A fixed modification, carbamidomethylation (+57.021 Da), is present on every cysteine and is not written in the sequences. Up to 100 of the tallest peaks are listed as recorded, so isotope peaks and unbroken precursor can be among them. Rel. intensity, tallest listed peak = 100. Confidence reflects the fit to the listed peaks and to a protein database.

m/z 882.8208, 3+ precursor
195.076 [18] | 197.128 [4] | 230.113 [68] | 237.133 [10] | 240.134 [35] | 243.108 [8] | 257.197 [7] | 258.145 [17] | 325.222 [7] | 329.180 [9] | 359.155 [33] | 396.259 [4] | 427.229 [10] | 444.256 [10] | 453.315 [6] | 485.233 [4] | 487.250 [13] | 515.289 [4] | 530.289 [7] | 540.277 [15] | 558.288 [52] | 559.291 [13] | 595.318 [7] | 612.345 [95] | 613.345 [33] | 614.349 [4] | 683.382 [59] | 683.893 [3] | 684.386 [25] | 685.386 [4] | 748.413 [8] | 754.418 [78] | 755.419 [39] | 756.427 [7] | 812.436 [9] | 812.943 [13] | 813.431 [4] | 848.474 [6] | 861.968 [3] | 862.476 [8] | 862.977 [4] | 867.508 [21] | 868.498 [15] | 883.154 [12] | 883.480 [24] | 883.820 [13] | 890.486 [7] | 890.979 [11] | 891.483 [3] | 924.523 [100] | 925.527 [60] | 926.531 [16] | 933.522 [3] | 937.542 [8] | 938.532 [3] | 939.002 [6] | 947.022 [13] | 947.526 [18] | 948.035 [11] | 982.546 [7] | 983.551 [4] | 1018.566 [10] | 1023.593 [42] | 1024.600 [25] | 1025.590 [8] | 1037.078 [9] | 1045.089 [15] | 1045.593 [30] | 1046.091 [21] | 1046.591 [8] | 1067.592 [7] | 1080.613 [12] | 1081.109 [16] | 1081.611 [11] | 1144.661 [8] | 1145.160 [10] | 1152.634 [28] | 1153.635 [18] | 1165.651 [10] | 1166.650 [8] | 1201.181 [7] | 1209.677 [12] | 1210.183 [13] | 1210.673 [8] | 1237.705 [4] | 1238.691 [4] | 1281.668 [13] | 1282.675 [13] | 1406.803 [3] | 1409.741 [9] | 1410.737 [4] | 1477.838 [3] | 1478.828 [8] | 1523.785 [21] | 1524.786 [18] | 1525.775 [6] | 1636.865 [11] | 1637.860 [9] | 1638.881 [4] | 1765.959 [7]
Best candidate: TQEKAPVKKINQEEVGLAAPAPTAR - very strong
Mods: none
Formula: C115H196N34O37
Backbone bonds with an ion: 19 of 24
Protein: Myeloid cell nuclear differentiation antigen (MNDA, P41218)
Position in protein: 95-119
Species: Homo sapiens
Annotation:
ion	m/z
y4	444.256
y5	515.289
y6	612.345
y7	683.382
y9	867.508
y10	924.523
y11	1023.593
y12	1152.634
y13	1281.668
y14	1409.741
y15	1523.785
y16	1636.865
y20 2+	1045.089
y21 2+	1080.613
y22 2+	1144.661
b2	230.113
b3	359.155
b4	487.250
b5	558.288
b7	754.418
b11	1237.705
b14 2+	812.436
b15 2+	861.968
b16 2+	890.486
b17 2+	947.022
b18 2+	982.546
b23 2+	1201.181
y4-NH3	427.229
y6-NH3	595.318
y18-NH3 2+	938.532
b5-H2O	540.277
a5	530.289
internal-PV	197.128
internal-AAP	240.134
internal-NQ	243.108
internal-KK	257.197
internal-EK	258.145
internal-PVK	325.222
internal-EKA	329.180
internal-KAPV	396.259
internal-PVKK	453.315
internal-INQE	485.233
b5 13C	559.291
y6 13C	613.345
y6 13C2	614.349
y7 13C	684.386
y7 13C2	685.386
b7 13C	755.419
b7 13C2	756.427
b14 2+ 13C	812.943
y10 13C	925.527
y10 13C2	926.531
b17 2+ 13C	947.526
b17 2+ 13C2	948.035
y11 13C	1024.600
y20 2+ 13C	1045.593
y20 2+ 13C2	1046.091
y20 2+ 13C3	1046.591
y21 2+ 13C	1081.109
y21 2+ 13C2	1081.611
y22 2+ 13C	1145.160
y12 13C	1153.635
y13 13C	1282.675
y14 13C	1410.737
y15 13C	1524.786
y16 13C	1637.860

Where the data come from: The sample was taken from Homo sapiens. Sample details: clinical group: rheumatoid arthritis; material: CD14+ monocytes; method: LC-MS/MS Q Exactive. Digestion of the proteins employed trypsin. Spectra were acquired by HCD fragmentation.